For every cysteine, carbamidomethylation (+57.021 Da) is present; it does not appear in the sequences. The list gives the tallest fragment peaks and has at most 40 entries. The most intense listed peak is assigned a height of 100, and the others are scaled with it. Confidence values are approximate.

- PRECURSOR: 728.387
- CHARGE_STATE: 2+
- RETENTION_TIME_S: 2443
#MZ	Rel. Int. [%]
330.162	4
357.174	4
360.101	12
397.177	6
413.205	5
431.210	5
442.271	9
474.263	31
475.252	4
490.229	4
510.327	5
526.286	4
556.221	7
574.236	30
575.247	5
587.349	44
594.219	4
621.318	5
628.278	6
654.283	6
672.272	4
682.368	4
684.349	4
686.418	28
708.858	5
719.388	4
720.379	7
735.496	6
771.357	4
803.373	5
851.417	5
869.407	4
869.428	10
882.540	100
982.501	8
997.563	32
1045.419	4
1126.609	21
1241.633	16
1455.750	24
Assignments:
474.263  y4
587.349  y5 +L
686.418  y6 +V
882.540  y8 +PV
997.563  y9 +D
1126.609  y10 +E
1241.633  y11 +D
621.318  y11^2
330.162  b3 +TLD
574.236  b5 +ED
869.428  b8 +PVV
982.501  b9 +L
556.221  b5-H2O
851.417  b8-H2O
719.388  p-H2O^2
360.101  internal DED
Match: TLDEDPVVLGLRE
Confidence in the match: secure
PTMs: none; Molecular formula: C63H106N16O23; Theoretical neutral mass: 1454.7617 Da; Matched intensity: 72%; Source protein: Carbon-nitrogen hydrolase family protein (CCNA_00871, A0A0H3C805); Location: 64-76; Cleavage: one end was not made by the enzyme

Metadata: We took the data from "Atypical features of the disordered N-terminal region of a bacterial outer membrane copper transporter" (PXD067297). Source species: Caulobacter vibrioides NA1000. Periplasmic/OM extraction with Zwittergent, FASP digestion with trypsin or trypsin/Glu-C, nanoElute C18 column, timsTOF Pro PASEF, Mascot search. Experimental condition: strain: NA1000; medium: PYE. Enzyme used for proteolysis: trypsin. Analysis was carried out on timsTOF Pro.